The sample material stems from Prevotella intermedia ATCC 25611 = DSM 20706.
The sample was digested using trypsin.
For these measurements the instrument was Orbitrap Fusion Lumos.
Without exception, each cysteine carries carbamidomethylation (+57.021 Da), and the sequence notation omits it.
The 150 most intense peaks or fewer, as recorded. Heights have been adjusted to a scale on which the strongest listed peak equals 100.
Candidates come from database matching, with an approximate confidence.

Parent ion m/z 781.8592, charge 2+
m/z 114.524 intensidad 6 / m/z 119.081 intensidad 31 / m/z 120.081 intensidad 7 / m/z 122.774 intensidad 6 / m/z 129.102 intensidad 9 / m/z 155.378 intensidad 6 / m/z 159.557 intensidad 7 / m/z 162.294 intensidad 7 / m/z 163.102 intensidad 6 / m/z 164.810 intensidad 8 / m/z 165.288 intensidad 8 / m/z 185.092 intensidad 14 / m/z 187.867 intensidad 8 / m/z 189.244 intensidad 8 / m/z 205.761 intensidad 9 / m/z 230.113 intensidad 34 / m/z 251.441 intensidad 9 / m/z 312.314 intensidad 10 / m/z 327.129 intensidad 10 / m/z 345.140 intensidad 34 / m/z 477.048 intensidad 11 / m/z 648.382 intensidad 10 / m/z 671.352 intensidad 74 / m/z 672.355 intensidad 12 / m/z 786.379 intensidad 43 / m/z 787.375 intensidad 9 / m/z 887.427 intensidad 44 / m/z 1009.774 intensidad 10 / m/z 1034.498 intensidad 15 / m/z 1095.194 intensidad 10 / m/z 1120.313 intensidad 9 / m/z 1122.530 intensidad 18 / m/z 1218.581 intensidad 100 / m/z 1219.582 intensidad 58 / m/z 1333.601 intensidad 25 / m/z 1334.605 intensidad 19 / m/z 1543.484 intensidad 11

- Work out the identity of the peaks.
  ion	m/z
y5	671.352
y6 +N(+0.98)	786.379
y7 +T	887.427
y8 +F	1034.498
y10 +PS	1218.581
y11 +D	1333.601
b2 +TQ	230.113
b3 +D	345.140
b3-18	327.129
int(PS)	185.092
imm. F	120.081
y5 13C	672.355
y10 13C	1219.582
y11 13C	1334.605

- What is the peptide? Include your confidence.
  TQDPSFTN(+0.98)GYIYR - 99%

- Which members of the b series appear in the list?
  b2 and b3.